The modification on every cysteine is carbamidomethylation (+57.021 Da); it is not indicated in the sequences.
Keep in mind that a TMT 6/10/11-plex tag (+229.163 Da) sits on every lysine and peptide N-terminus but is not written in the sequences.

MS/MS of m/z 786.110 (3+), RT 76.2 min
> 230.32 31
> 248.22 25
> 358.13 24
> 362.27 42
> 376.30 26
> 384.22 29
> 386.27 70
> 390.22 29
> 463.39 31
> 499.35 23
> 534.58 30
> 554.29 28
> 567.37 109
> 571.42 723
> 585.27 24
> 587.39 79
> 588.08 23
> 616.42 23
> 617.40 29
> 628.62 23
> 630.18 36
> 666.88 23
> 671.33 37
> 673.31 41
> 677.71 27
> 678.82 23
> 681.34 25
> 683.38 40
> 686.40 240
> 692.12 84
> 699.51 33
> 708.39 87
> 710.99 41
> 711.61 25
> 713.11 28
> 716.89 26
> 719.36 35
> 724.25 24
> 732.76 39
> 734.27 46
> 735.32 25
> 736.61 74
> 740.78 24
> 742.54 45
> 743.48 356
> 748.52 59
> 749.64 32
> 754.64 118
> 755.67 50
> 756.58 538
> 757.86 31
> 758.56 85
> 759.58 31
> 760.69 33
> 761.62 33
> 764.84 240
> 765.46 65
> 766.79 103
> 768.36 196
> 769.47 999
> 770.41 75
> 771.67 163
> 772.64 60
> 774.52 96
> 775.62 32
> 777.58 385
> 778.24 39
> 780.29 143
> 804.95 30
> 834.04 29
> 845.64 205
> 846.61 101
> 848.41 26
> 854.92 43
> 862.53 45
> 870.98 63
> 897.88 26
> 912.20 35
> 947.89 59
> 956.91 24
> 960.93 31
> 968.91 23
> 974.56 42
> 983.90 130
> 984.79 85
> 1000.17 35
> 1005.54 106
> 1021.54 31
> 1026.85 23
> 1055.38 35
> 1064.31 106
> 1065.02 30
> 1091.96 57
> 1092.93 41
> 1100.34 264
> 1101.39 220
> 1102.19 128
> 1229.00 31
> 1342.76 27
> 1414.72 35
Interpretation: CTASVNYKEPTLASK, probability 99%
Calculated mass: 2355.3077 Da
Share of listed intensity explained: 16%
Bonds covered: 5 of 14
Protein match: Shugoshin 1 (SGO1, Q5FBB7)
Organism: Homo sapiens
Order taken from the database: T2-N6, Y7-K8, P10-S14
Annotation:
376.30 y1 +K
845.64 y6
974.56 y7 +E
983.90 y14++
390.22 b1 +C
862.53 b6
692.12 b8++ +YK
756.58 b9++ +E
362.27 a1
780.29 precursor-H2O+++
846.61 y6 M+1

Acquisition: The sample was obtained from Homo sapiens. The peptides result from digestion with trypsin. Instrument: Orbitrap Fusion Lumos, CID. The fragment scans are low resolution (about ±0.5 m/z).